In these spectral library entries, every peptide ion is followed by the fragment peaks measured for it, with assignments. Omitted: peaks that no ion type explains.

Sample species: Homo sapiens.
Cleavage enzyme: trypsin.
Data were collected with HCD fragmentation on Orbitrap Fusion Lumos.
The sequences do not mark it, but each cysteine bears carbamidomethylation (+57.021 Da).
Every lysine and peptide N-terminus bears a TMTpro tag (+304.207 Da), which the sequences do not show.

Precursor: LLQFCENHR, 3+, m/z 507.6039
110.071; 0.084 <imm(H)>
120.081; 0.382 <imm(F)>
158.092; 0.029 <y1-17>
175.118; 0.221 <y1>
295.151; 0.037 <y2-17>
305.214; 0.150 <intact tag>
312.177; 0.095 <y2>
358.150; 0.067 <y5^2>
390.303; 0.177 <a1>
409.193; 0.047 <y3-17>
418.298; 1.000 <b1>
426.220; 0.169 <y3>
431.685; 0.028 <y6^2>
486.708; 0.039 <y7-18^2>
487.203; 0.031 <y7-17^2>
503.388; 0.057 <a2>
531.383; 0.595 <b2>
537.252; 0.050 <y4-18>
538.236; 0.038 <y4-17>
555.263; 0.243 <y4>
631.446; 0.044 <a3>
659.441; 0.279 <b3>
698.268; 0.076 <y5-17>
715.294; 0.477 <y5>
789.483; 0.033 <b4-17>
806.509; 0.031 <b4>
845.336; 0.049 <y6-17>
862.362; 0.376 <y6>
973.394; 0.183 <y7-17>
990.421; 0.067 <y7>
1103.505; 0.046 <y8>
Conf.: 99%

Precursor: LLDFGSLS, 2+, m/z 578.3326
120.081; 0.507 <imm(F)>
201.123; 0.067 <y2-18>
219.134; 0.118 <y2>
305.213; 0.040 <intact tag>
390.304; 0.072 <a1>
418.298; 0.284 <b1>
531.383; 0.245 <b2>
646.410; 1.000 <b3>
793.479; 0.140 <b4>
850.498; 0.285 <b5>
909.537; 0.131 <a6>
919.521; 0.427 <b6-18>
937.531; 0.275 <b6>
Conf.: 99%

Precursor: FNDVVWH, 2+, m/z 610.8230
110.071; 0.319 <imm(H)>
120.081; 0.036 <imm(F)>
156.077; 1.000 <y1>
159.092; 0.392 <imm(W)>
305.215; 0.067 <intact tag>
324.145; 0.125 <y2-18>
342.156; 0.290 <y2>
424.289; 0.033 <a1>
441.221; 0.052 <y3>
452.283; 0.120 <b1>
566.326; 0.055 <b2>
681.353; 0.977 <b3>
752.425; 0.090 <a4>
780.421; 0.772 <b4>
851.495; 0.070 <a5>
879.489; 0.536 <b5>
Conf.: 98%

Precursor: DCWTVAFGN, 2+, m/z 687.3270
120.081; 0.729 <imm(F)>
159.092; 0.174 <imm(W)>
172.072; 0.030 <y2-18>
173.055; 0.313 <y2-17>
173.128; 0.042 <int. TV-28>
177.102; 0.055 <int. FG-28>
190.082; 0.254 <y2>
191.118; 0.238 <int. AF-28>
201.123; 0.021 <int. TV>
205.097; 0.063 <int. FG>
219.113; 0.060 <int. AF>
276.134; 0.064 <int. AFG>
305.214; 0.026 <intact tag>
320.124; 0.030 <y3-17>
337.150; 0.183 <y3>
390.176; 0.033 <y4-18>
408.187; 0.046 <y4>
420.241; 0.206 <b1>
552.278; 0.034 <a2>
580.272; 0.406 <b2>
766.350; 0.404 <b3>
839.403; 0.097 <a4>
849.387; 1.000 <b4-18>
867.398; 0.856 <b4>
938.472; 0.121 <a5>
948.455; 0.179 <b5-18>
966.466; 0.408 <b5>
1009.507; 0.044 <a6>
1019.490; 0.022 <b6-18>
1037.503; 0.505 <b6>
1184.572; 0.021 <b7>
Conf.: 99%